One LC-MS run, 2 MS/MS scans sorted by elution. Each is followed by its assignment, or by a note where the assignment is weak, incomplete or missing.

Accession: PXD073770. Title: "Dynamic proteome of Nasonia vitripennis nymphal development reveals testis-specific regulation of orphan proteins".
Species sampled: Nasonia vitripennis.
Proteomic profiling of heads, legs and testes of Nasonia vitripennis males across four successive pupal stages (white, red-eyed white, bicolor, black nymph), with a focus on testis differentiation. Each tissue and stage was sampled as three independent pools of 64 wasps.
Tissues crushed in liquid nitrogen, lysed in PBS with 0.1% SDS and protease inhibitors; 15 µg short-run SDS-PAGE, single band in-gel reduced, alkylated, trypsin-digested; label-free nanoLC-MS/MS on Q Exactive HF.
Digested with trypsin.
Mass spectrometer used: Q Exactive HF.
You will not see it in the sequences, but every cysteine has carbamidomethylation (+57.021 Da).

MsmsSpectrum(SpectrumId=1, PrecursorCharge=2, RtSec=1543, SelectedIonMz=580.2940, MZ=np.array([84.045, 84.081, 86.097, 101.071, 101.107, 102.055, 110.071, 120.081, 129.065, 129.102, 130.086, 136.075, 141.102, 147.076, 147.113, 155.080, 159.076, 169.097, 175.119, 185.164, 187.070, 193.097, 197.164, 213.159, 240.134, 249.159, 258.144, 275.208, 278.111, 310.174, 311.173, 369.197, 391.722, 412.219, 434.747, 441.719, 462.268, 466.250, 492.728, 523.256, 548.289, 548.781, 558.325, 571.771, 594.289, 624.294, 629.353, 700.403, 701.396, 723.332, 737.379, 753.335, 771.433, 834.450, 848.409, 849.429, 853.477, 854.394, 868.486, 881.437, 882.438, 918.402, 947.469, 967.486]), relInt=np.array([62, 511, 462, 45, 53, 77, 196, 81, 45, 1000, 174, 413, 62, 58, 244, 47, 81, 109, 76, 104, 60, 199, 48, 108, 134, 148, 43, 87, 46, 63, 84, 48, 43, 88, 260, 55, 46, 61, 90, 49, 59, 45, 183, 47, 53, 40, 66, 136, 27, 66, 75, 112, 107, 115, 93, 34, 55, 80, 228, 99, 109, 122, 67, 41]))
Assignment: KLYANM(+15.99)FEK (0.60)
Marked peaks:
- 147.113: y1
- 918.402: y7
- 737.379: b6
- 129.102: y1-18
- 130.086: y1-17
- 258.144: y2-18
- 967.486: y8-64
- 101.107: a1
- 571.771: parent-17^2
- 84.045: Imm-E-18
- 84.081: Imm-K-17
- 86.097: Imm-L/I
- 102.055: Imm-E
- 120.081: Imm-F
- 136.075: Imm-Y

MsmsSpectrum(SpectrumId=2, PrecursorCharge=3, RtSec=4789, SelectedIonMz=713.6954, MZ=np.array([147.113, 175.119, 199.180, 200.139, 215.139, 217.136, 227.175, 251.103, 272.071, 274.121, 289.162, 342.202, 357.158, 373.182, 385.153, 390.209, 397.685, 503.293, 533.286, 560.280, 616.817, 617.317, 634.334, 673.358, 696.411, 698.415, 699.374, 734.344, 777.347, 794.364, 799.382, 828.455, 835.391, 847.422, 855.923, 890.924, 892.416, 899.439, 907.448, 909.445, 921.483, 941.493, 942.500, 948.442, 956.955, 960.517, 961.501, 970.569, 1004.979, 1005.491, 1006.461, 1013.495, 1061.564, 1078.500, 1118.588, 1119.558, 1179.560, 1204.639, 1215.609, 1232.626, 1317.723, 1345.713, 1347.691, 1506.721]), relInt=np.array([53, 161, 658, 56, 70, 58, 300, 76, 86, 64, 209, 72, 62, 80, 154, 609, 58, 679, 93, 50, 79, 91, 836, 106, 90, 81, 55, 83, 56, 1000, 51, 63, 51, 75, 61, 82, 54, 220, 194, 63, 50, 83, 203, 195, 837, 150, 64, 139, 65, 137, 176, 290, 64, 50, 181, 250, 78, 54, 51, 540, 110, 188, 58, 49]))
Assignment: ILDSIRFDTGNLCMITGGR (0.99)
Marked peaks:
- 175.119: y1
- 289.162: y3
- 390.209: y4
- 503.293: y5
- 634.334: y6
- 794.364: y7
- 397.685: y7^2
- 907.448: y8
- 1179.560: y11
- 799.382: y14^2
- 855.923: y15^2
- 899.439: y16^2
- 956.955: y17^2
- 1013.495: y18^2
- 227.175: b2
- 342.202: b3
- 698.415: b6
- 960.517: b8
- 1061.564: b9
- 1118.588: b10
- 1232.626: b11
- 616.817: b11^2
- 1345.713: b12
- 673.358: b12^2
- 373.182: y4-17
- 890.924: y16-17^2
- 948.442: y17-17^2
- 1004.979: y18-17^2
- 828.455: b7-17
- 942.500: b8-18
- 1215.609: b11-17
- 199.180: a2
- 1204.639: a11
- 1317.723: a12
- 215.139: IT internal
- 274.121: LC internal
- 617.317: b11^2 iso1